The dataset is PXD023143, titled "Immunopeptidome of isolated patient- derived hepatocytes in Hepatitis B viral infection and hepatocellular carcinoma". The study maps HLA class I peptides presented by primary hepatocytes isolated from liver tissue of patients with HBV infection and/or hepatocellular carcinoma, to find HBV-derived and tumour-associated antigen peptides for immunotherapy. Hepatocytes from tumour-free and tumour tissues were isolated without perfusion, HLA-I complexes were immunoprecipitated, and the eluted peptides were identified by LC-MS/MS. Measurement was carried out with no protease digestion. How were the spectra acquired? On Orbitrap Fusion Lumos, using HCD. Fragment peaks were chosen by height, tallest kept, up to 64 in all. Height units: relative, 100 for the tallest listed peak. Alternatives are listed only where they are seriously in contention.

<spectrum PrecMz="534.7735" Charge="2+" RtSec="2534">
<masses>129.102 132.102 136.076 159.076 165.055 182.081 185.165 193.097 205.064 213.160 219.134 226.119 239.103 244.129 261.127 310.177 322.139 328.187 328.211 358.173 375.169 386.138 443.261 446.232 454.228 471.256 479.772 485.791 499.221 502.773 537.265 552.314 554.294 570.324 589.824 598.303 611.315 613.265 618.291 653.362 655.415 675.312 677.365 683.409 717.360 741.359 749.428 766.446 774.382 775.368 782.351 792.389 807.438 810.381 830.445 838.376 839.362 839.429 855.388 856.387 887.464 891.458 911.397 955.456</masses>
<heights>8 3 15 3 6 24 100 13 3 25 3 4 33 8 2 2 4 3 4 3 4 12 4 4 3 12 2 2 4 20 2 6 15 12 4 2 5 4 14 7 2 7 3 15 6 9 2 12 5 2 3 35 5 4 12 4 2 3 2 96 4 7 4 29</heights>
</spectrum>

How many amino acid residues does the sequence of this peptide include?
The peptide is 9 residues long.

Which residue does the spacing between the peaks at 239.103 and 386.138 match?
A residue mass of 147.035, that of methionine (M) with oxidation, matches the observed gap of 147.035.

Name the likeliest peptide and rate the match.
LVDKNIM(+15.99)GY
Estimated confidence: firm, 99%

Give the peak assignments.
136.076	immonium Y
182.081	y_1
185.165	a_2
205.064	internal M(+15.99)G
213.160	b_2
239.103	y_2
244.129	internal DK
261.127	internal IM(+15.99)
310.177	b_3-18
322.139	y_3-64
328.187	b_3
358.173	internal DKN
375.169	internal NIM(+15.99)
386.138	y_3
471.256	internal DKNI
499.221	y_4
502.773	parent-64^2
552.314	b_5-18
570.324	b_5
613.265	y_5
655.415	a_6
677.365	y_6-64
683.409	b_6
741.359	y_6
766.446	b_7-64
792.389	y_7-64
830.445	b_7
838.376	y_7-18
839.362	y_7-17
856.387	y_7
887.464	b_8
891.458	y_8-64
955.456	y_8

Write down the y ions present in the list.
y1, y2, y3, y4, y5, y6, y7 and y8.

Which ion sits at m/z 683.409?
That's b_6 at m/z 683.409, in other words the first 6 residues (LVDKNI), charge 1+.